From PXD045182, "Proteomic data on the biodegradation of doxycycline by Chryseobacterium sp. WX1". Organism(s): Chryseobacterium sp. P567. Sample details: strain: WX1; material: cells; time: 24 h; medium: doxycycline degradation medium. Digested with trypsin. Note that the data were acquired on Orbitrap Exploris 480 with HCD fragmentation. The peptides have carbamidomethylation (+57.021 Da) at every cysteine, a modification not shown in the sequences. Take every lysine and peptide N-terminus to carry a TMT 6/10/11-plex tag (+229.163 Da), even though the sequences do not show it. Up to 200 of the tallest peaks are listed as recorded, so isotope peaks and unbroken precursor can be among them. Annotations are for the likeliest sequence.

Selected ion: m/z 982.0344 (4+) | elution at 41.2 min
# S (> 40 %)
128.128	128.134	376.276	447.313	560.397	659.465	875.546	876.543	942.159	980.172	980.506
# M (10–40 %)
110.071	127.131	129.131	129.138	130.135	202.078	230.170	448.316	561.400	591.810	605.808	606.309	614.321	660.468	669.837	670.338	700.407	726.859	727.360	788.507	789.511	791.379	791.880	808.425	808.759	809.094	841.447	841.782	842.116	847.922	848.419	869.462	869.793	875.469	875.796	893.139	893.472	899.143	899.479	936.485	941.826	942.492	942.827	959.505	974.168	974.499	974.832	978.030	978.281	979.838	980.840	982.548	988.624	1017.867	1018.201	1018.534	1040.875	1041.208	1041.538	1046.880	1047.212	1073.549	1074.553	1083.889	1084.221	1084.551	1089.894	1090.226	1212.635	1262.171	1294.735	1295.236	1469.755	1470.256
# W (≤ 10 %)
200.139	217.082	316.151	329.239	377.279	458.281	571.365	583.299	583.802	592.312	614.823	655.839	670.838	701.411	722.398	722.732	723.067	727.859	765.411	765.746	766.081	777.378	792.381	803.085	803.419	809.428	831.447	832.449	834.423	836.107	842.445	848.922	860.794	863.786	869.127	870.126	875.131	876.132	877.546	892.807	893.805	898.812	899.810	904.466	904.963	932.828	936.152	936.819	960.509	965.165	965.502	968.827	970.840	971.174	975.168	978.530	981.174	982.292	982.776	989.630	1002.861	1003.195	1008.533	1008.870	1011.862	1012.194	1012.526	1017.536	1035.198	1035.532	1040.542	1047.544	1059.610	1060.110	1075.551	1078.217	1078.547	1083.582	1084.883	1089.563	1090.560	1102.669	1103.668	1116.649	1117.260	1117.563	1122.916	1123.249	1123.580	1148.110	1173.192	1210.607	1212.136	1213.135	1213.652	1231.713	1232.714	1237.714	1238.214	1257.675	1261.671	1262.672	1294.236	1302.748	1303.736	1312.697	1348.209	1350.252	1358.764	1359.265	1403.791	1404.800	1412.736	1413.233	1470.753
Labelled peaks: 376.276 y1 +K, 447.313 y2 +A, 560.397 y3 +I, 659.465 y4 +V, 788.507 y5 +E, 875.546 y6 +S, 988.624 y7 +I, 1102.669 y8 +N, 1231.713 y9 +E, 1302.748 y10 +A, 1403.791 y11 +T, 1059.610 y15++, 1294.236 y19++, 329.239 b1 +V, 458.281 b2 +E, 571.365 b3 +L, 700.407 b4 +E, 831.447 b5 +M, 959.505 b6 +Q, 1073.549 b7 +N, 1210.607 b8 +H, 605.808 b8++, 669.837 b9++ +Q, 726.859 b10++ +N, 791.379 b11++ +E, 847.922 b12++ +L, 904.466 b13++ +I, 722.398 b14+++ +K, 765.411 b15+++ +E, 1212.136 b16++ +E, 808.425 b16+++, 1261.671 b17++ +V, 841.447 b17+++, 875.131 b18+++ +T, 898.812 b19+++ +A, 941.826 b20+++ +E, 979.838 b21+++ +N, 1017.536 b22+++ +I, 1089.563 b24+++ +SE, 217.082 int. SE, 316.151 int. SEV, 110.071 Imm-H, 230.170 cleaved tag, 127.131 reporter ion, 128.128 reporter ion, 128.134 reporter ion, 129.131 reporter ion, 129.138 reporter ion, 130.135 reporter ion, 377.279 y1 M+1, 448.316 y2 M+1, 561.400 y3 M+1, 606.309 b8++ M+1, 660.468 y4 M+1, 670.338 b9++ M+1, 670.838 b9++ M+2, 701.411 b4 M+1, 722.732 b14+++ M+1, 723.067 b14+++ M+2, 727.360 b10++ M+1, 727.859 b10++ M+2, 765.746 b15+++ M+1, 766.081 b15+++ M+2, 789.511 y5 M+1, 791.880 b11++ M+1, 792.381 b11++ M+2, 808.759 b16+++ M+1, 809.094 b16+++ M+2, 809.428 b16+++ M+3, 832.449 b5 M+1, 841.782 b17+++ M+1, 842.116 b17+++ M+2, 842.445 b17+++ M+3, 848.419 b12++ M+1, 848.922 b12++ M+2, 875.469 b18+++ M+1, 875.796 b18+++ M+2, 876.132 b18+++ M+3, 876.543 y6 M+1, 877.546 y6 M+2, 904.963 b13++ M+1, 942.159 b20+++ M+1, 942.492 b20+++ M+2, 942.827 b20+++ M+3, 960.509 b6 M+1, 980.172 b21+++ M+1, 980.506 b21+++ M+2, 980.840 b21+++ M+3, 989.630 y7 M+1, 1017.867 b22+++ M+1, 1018.201 b22+++ M+2, 1018.534 b22+++ M+3, 1060.110 y15++ M+1, 1074.553 b7 M+1, 1075.551 b7 M+2, 1103.668 y8 M+1, 1212.635 b16++ M+1, 1213.135 b16++ M+2, 1232.714 y9 M+1, 1262.171 b17++ M+1, 1262.672 b17++ M+2, 1294.735 y19++ M+1, 1295.236 y19++ M+2, 1404.800 y11 M+1
Leading candidate: VELEMQNHQNELIKEEVTAENISEVIAK
How sure: very strong
Could also be: nothing close
Mods: only the fixed ones | Chemical formula: C162[13C]12H289N40[15N]3O56S | Theoretical neutral mass: 3924.1123 Da | Precursor mass error: -1.0 ppm | Backbone bonds with an ion: 27 of 27 | Measured neutral mass: 3924.108 Da